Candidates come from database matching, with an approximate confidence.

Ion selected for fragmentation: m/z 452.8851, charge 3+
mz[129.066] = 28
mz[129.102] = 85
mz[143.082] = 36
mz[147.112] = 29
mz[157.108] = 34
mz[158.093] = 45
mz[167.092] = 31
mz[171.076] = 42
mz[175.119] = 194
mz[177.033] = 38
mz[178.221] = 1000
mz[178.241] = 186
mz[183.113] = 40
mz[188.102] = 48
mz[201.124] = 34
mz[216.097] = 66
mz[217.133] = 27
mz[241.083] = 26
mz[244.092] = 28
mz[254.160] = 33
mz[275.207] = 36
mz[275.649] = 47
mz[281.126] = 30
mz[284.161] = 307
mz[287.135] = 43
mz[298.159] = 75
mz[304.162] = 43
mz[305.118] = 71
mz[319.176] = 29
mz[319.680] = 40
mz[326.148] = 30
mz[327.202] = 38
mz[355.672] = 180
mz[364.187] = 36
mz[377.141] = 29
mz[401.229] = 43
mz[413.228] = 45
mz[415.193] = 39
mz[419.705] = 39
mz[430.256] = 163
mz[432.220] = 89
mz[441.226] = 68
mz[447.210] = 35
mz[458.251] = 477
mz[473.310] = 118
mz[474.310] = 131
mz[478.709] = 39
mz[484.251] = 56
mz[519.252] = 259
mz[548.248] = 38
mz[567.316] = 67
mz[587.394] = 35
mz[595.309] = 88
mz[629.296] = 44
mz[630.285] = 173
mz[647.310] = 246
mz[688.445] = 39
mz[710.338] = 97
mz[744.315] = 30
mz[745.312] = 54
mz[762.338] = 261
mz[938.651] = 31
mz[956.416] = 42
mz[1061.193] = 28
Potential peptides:
1. RPFGHDQSQER: 99%
Modified residues: none
Intensity explained: 52%
Cleavages seen: 9 of 10
Fragment annotation:
b4+: 458.251
y6+: 762.338
y4+: 519.252
y5+: 647.310
y1+: 175.119
b6++: 355.672
y5-NH3+: 630.285
a4+: 430.256
b6+: 710.338
y3+: 432.220
b5+: 595.309
b5++: 298.159
b4-NH3+: 441.226
a5+: 567.316
int(QS): 216.097
y6-NH3+: 745.312
int(QS-CO): 188.102
y1-NH3+: 158.093
y5-H2O+: 629.296
y2+: 304.162
b3+: 401.229
y2-NH3+: 287.135
y8+: 956.416
y8++: 478.709
b7++: 419.705
y3-NH3+: 415.193
precursor-NH3+++: 447.210
y1-H2O+: 157.108
b2+: 254.160
int(DQ): 244.092

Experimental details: The biological material was derived from Arabidopsis thaliana. The sample: strain: Col-0; method: IP-MS, 140 min gradient, Orbitrap. Enzymatic digestion was performed using trypsin. Fragmentation was carried out by HCD.